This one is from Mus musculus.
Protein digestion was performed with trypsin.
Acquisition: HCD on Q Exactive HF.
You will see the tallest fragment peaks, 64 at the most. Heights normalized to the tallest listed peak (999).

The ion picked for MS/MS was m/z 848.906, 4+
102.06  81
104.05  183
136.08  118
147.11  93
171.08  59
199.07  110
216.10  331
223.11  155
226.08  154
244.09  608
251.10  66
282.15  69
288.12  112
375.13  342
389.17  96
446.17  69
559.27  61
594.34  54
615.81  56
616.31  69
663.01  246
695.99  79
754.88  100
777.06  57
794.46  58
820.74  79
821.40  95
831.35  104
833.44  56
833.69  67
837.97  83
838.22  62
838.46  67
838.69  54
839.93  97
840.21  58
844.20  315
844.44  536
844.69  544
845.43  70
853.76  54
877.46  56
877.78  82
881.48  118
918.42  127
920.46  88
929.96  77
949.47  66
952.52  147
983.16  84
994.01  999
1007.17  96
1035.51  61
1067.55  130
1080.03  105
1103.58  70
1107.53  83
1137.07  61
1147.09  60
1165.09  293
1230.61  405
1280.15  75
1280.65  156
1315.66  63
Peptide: NEMATSEAVMGLGDPRSTMLAYDASSIQYRK (prob. 99%)
Modified residues: none | Calculated monoisotopic mass: 3391.5847 Da | Explained intensity: 61% | Bonds covered: 18 of 30 | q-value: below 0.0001 | Protein match: Gamma-aminobutyric acid receptor subunit beta-2 (Gabrb2, P63137) | Species: Mus musculus | Precursor neutral mass: 3391.595 Da | Residues the ladder does not order: N1-E2, G11-L12, G13-D14, P15-A21, S26-I27, Q28-R30
Fragment ions: 102.06 E immonium; 104.05 M immonium; 136.08 Y immonium; 147.11 y1; 216.10 a2; 226.08 b2-H2O; 244.09 b2; 288.12 internal SEA; 375.13 b3; 389.17 internal ATSE; 446.17 b4; 594.34 y4; 615.81 y10++; 616.31 y10++ iso1; 663.01 y17+++; 777.06 y21+++; 794.46 y6; 820.74 y22+++; 853.76 y23+++; 877.46 y24+++; 881.48 y7; 920.46 y25+++; 949.47 y26+++; 952.52 y8; 983.16 y27+++; 994.01 y17++; 1067.55 y9; 1080.03 y19++; 1165.09 y21++; 1230.61 y10; 1280.15 y23++; 1280.65 y23++ iso1; 1315.66 y24++